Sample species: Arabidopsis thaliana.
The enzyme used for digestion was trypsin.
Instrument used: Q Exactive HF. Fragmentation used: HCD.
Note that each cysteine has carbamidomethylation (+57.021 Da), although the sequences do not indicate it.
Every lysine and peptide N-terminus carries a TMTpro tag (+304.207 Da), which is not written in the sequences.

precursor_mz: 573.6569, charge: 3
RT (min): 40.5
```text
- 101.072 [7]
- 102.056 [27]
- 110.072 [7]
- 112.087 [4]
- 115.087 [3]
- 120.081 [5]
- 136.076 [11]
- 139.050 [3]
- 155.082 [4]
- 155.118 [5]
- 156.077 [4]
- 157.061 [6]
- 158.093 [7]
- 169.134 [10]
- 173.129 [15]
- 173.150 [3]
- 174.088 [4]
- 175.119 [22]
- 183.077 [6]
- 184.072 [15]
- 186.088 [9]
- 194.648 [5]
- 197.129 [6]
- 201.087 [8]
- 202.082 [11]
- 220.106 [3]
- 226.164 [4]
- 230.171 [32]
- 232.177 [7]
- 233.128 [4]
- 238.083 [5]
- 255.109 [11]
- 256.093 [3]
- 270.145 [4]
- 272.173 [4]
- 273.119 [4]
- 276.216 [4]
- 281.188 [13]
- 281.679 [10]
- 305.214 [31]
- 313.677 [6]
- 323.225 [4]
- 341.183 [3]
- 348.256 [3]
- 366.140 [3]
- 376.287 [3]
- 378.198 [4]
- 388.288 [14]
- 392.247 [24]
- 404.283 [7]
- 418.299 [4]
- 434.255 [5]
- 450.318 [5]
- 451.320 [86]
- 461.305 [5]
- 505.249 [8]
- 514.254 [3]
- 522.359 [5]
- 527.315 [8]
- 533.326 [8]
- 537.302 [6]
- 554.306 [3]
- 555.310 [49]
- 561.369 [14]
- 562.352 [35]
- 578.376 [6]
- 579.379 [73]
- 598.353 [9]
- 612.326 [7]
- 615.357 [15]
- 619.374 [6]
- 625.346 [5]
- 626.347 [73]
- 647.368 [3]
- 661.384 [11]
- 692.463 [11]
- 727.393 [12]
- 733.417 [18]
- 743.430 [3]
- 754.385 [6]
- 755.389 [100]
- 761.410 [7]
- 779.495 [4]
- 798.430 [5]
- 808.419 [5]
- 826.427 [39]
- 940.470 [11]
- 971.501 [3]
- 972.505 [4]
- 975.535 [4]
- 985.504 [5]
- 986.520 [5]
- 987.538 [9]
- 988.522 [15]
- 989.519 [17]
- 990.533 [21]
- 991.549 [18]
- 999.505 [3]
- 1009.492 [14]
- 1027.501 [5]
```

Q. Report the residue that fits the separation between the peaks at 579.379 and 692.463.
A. The distance between the peaks is 113.084, which fits the residue mass of leucine or isoleucine (L/I), 113.084.

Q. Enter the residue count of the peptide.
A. Residue count: 10.

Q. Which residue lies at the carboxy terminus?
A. Lysine (K).

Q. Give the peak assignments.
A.
101.072 Q immonium
102.056 E immonium
136.076 Y immonium
158.093 int AN-CO
174.088 int NS-CO
183.077 int AE-H2O
184.072 int NS-H2O
186.088 int AN
201.087 int AE
202.082 int NS
226.164 y1²⁺
255.109 int ANS-H2O
273.119 int ANS
281.679 y2-NH3²⁺
305.214 whole tag
392.247 b1
451.320 y1
527.315 a2
537.302 b2-H2O
555.310 b2
561.369 y2-H2O
562.352 y2-NH3
579.379 y2
598.353 a3
626.347 b3
692.463 y3
727.393 a4
755.389 b4
779.495 y4
798.430 a5
808.419 b5-H2O
826.427 b5
940.470 b6
999.505 a7
1009.492 b7-H2O
1027.501 b7

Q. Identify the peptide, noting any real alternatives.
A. SYAEANSIQK (prob. 99%)

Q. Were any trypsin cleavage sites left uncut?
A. Zero.

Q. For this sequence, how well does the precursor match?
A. The error is -0.4 ppm relative to the theoretical m/z of 573.6571.